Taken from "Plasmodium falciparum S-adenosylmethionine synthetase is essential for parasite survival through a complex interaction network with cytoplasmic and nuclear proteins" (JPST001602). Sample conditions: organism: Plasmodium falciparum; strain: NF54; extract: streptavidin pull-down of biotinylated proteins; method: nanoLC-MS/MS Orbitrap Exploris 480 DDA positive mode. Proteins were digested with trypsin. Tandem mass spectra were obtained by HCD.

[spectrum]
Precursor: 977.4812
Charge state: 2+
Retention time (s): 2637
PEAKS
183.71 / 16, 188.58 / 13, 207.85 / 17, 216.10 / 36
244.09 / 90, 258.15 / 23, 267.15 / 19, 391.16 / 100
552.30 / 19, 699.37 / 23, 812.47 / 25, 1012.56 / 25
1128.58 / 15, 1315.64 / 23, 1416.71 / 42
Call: NEFFTSTDSILFYIEK
ID confidence: 0.90
Not ruled out: none
Mods: none
Residues whose order the peaks leave open: N1-E2, T5-D8, S9-L11, Y13-K16
Peaks accounted for: 552.30 y4 | 699.37 y5 | 1012.56 y8 | 1416.71 y12 | 244.09 b2 | 391.16 b3 | 258.15 y2-H2O | 216.10 a2